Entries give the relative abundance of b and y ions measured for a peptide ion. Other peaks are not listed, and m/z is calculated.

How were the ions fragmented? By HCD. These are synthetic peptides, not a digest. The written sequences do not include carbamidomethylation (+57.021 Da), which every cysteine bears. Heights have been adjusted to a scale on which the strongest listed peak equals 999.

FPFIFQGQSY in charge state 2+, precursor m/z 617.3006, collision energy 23
[182.081] 599 = y1
[245.128] 30 = b2
[269.113] 999 = y2
[392.197] 50 = b3
[454.193] 70 = y4
[505.281] 170 = b4
[582.252] 130 = y5
[652.349] 180 = b5
[729.320] 80 = y6
[780.408] 380 = b6
[837.429] 110 = b7
[965.488] 779 = b8
[1052.520] 380 = b9

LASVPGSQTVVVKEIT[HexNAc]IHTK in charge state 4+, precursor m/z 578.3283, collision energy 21
[185.128] 200 = b2
[272.160] 70 = b3
[371.229] 160 = b4
[636.364] 40 = y9 2+
[647.361] 999 = y16 3+
[680.384] 50 = y17 3+
[685.898] 170 = y10 2+
[698.396] 20 = b14 2+
[709.395] 40 = y18 3+
[733.074] 30 = y19 3+
[735.432] 70 = y11 2+
[785.956] 100 = y12 2+
[841.441] 10 = b9
[970.539] 100 = y16 2+

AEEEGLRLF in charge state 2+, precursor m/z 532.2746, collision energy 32
[166.086] 250 = y1
[201.087] 609 = b2
[279.170] 40 = y2
[330.130] 90 = b3
[435.271] 230 = y3
[548.355] 100 = y4
[605.377] 709 = y5
[734.420] 579 = y6
[785.379] 90 = b7
[863.462] 999 = y7
[898.463] 20 = b8
[992.505] 60 = y8

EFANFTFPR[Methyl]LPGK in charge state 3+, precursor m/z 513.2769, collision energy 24
[147.113] 10 = y1
[277.118] 80 = b2
[301.187] 60 = y3
[341.224] 160 = y6 2+
[348.155] 30 = b3
[414.758] 370 = y7 2+
[465.282] 669 = y8 2+
[538.816] 999 = y9 2+
[595.838] 809 = y10 2+
[631.356] 749 = y11 2+
[681.441] 210 = y6
[696.359] 10 = b12 2+
[704.890] 30 = y12 2+
[828.509] 90 = y7
[929.557] 70 = y8

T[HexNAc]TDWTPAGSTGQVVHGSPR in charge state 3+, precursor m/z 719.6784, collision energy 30
[359.204] 50 = y3
[416.225] 190 = y4
[440.243] 160 = y8 2+
[591.305] 60 = y12 2+
[652.353] 130 = y6
[675.350] 999 = y14 2+
[725.873] 260 = y15 2+
[818.913] 130 = y16 2+
[876.427] 280 = y17 2+
[936.501] 60 = y9
[1037.549] 130 = y10
[1181.602] 160 = y12
[1349.692] 669 = y14